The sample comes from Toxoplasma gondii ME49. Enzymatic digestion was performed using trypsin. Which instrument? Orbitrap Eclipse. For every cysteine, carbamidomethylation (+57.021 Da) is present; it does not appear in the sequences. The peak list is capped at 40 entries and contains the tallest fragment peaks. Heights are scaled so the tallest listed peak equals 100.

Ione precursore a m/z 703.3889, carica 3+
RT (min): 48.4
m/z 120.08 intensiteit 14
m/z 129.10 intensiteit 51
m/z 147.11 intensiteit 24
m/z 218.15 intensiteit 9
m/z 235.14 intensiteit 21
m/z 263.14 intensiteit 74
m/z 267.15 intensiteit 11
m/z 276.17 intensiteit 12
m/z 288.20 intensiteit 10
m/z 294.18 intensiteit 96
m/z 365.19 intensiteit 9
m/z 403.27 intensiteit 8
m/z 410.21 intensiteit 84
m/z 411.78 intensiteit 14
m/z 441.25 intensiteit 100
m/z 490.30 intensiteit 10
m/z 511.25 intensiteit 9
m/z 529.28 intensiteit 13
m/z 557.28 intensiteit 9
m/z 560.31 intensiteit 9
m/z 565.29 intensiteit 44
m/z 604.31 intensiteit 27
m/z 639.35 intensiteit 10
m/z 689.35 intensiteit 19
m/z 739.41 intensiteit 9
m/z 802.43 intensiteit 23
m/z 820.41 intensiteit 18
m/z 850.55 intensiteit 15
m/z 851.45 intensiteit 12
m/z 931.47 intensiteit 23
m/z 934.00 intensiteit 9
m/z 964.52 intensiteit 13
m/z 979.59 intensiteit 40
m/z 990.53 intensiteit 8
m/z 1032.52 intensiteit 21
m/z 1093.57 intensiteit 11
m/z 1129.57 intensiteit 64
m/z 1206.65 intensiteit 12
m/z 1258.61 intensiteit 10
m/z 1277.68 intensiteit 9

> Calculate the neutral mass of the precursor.
2107.145 Da. Working: subtract the proton mass 1.00728 from the m/z, then multiply by 3.

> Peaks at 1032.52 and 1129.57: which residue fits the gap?
For a gap of 97.05, the match is proline (P), with residue mass 97.05.

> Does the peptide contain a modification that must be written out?
The answer is no.

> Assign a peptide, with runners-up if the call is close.
KIVKPQGVEPTEIENEVAK
How sure: confident, 99%
Close rivals: none close

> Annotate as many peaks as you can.
129.10 (y(1)-H2O), 147.11 (y(1)), 218.15 (y(2)), 490.30 (b(9)²⁺), 511.25 (int. PQGVE), 560.31 (y(5)), 565.29 (y(10)²⁺), 689.35 (y(6)), 802.43 (y(7)), 820.41 (y(15)²⁺), 850.55 (b(8)), 931.47 (y(8)), 934.00 (y(17)²⁺), 979.59 (b(9)), 990.53 (y(18)²⁺), 1032.52 (y(9)), 1129.57 (y(10)), 1258.61 (y(11))

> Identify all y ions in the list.
y1, y2, y5, y6, y7, y8, y9, y10, y11, y15, y17 and y18.

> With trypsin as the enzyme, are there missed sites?
No cut occurred after K1, so the count is 1.